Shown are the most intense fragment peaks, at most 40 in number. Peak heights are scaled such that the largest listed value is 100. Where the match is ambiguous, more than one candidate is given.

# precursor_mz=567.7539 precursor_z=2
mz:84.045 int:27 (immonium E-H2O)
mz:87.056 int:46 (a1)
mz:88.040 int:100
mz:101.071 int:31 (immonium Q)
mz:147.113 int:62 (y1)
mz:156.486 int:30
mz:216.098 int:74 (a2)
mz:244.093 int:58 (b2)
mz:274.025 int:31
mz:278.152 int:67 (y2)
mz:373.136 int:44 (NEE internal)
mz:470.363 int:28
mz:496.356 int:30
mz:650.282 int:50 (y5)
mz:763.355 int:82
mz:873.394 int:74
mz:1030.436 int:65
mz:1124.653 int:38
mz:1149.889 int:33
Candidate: NEQINEEMK
Estimated confidence: 0.90
Molecular formula: C45H75N13O19S | Theoretical neutral mass: 1133.5023 Da | Precursor mass error: -8.0 ppm | Intensity explained: 47% | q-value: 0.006

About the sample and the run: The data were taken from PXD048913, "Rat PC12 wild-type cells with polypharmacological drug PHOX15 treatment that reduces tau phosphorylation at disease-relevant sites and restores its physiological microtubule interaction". Organism: Rattus norvegicus. The enzyme used for digestion was trypsin. Data acquired on Q Exactive.